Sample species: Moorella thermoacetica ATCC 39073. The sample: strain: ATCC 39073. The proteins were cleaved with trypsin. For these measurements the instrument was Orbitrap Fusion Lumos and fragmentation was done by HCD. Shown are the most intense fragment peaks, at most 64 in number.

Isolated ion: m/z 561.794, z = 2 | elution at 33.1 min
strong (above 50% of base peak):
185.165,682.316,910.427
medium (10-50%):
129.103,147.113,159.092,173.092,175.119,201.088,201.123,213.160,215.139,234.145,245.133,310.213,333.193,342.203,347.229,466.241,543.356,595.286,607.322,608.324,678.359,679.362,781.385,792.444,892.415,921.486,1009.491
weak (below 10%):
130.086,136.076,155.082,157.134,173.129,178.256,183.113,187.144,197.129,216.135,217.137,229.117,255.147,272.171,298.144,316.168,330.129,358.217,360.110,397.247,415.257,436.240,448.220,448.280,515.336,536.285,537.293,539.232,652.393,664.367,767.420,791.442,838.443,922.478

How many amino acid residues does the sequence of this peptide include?
Its length is 10 residues.

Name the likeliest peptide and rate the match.
LVEVSEGYAR
Est. probability: 0.99

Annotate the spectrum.
910.427 y(8) | 185.165 a(2) | 682.316 y(6) | 781.385 y(7) | 213.160 b(2) | 466.241 y(4) | 201.123 int(VE-CO) | 175.119 y(1) | 342.203 b(3) | 595.286 y(5) | 892.415 y(8)-H2O | 1009.491 y(9) | 229.117 int(VE) | 136.076 immonium Y | 298.144 y(5)++

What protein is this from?
Large ribosomal subunit protein bL9 (rplI, Q2RM68), residues 18 to 27 (not unique: other genes encoding it, 1).